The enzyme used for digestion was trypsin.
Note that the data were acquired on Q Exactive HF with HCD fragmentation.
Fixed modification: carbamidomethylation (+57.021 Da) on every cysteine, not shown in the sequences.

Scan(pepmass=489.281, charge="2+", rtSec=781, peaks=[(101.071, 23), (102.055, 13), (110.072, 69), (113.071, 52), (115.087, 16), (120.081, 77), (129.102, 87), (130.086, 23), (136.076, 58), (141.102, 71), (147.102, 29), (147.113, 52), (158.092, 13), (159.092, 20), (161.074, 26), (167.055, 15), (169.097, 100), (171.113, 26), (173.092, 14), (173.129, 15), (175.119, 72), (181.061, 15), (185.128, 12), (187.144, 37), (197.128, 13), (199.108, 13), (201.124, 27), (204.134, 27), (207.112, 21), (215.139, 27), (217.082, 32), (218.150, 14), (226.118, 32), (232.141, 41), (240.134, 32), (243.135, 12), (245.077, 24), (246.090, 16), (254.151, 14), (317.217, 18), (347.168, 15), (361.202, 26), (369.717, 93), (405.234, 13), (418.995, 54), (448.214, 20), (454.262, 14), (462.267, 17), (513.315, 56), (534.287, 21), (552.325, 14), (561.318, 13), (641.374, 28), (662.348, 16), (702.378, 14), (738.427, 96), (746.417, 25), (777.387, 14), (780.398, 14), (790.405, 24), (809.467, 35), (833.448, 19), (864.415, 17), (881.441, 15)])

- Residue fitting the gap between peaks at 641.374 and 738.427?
  The spacing comes out at 97.053. That corresponds to proline (P), residue mass 97.053.

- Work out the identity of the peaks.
  175.119 = y1, 513.315 = y5, 641.374 = y6, 738.427 = y7, 369.717 = y7²⁺, 809.467 = y8, 405.234 = y8²⁺, 169.097 = b2, 240.134 = b3, 158.092 = y1-NH3, 361.202 = y7-NH3²⁺, 141.102 = a2, 226.118 = GAP internal, 101.071 = immonium Q

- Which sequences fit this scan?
  APAPQGAPLR
How sure: near certain, 99%
Close rivals: none found

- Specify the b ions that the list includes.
  b2 and b3.

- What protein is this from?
  Uncharacterized protein (CHLRE_13g603850v5, A0A2K3D1B5), residues 135 to 144.

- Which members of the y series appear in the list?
  y1, y5, y6, y7 and y8.

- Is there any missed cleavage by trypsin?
  Zero.